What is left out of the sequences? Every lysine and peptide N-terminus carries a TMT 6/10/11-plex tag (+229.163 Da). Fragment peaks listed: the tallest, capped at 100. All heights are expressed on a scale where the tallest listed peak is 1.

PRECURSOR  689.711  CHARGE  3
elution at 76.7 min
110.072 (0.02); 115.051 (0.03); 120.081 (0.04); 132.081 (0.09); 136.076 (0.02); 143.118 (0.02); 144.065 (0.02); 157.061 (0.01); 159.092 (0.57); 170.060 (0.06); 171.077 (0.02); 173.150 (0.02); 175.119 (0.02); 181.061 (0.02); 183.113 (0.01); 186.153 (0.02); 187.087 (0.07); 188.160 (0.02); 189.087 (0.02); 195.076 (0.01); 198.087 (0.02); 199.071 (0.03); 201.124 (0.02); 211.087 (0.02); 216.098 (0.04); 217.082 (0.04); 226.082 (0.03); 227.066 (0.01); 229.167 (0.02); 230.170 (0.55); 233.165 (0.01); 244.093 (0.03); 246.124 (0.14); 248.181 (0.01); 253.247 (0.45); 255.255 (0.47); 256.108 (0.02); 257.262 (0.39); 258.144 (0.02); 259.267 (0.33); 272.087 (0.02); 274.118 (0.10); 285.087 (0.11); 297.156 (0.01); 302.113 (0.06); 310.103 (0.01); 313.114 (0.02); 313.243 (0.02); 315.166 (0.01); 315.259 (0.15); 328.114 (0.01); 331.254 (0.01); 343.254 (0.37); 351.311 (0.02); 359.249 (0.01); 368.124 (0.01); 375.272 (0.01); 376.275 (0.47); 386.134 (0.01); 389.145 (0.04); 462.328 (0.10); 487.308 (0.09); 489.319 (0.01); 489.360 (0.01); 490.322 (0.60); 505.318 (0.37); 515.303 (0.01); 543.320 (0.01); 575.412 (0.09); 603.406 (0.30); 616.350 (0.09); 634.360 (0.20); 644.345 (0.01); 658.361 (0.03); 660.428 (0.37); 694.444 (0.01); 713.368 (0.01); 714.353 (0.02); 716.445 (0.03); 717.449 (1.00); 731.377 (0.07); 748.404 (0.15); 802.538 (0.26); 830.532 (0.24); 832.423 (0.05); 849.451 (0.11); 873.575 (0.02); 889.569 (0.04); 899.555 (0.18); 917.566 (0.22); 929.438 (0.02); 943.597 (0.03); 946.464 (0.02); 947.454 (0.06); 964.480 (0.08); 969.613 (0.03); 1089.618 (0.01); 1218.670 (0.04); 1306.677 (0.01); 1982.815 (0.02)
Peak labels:
376.275,y1
505.318,y2
634.360,y3
748.404,y4
849.451,y5
964.480,y6
343.254,b1
490.322,b2
603.406,b3
660.428,b4
717.449,b5
830.532,b6
917.566,b7
1218.670,b9
359.249,y1-NH3
487.308,y2-H2O
616.350,y3-H2O
731.377,y4-NH3
832.423,y5-NH3
946.464,y6-H2O
947.454,y6-NH3
899.555,b7-H2O
315.259,a1
462.328,a2
575.412,a3
802.538,a6
889.569,a7
115.051,int. GG
183.113,int. IS-H2O
189.087,int. DT-CO
198.087,int. TN-H2O
199.071,int. DT-H2O
201.124,int. IS
216.098,int. TN
217.082,int. DT
226.082,int. NE-H2O
244.093,int. NE
246.124,int. SW-CO
256.108,int. SW-H2O
258.144,int. GIS
274.118,int. SW
302.113,int. WD
315.166,int. GGIS
389.145,int. SWD
120.081,immonium F
159.092,immonium W
230.170,whole tag
Match: LFIGGISWDTNEEK
ID confidence: near certain
Modified residues: only the fixed ones; Chemical formula: C89[13C]8H149N19[15N]2O28; Monoisotopic mass: 2066.1090 Da; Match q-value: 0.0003; Source protein: RRM domain-containing protein (KIW84_063745, A0A9D4WCF7); Species: Pisum sativum; Observed mass: 2066.111 Da; Order taken from the database: none

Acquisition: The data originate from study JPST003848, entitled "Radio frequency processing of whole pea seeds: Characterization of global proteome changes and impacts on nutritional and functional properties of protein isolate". The sample was prepared from Lathyrus oleraceus subsp. oleraceus. Sample conditions: material: seed protein isolate. Digestion: trypsin. The data come from Q Exactive.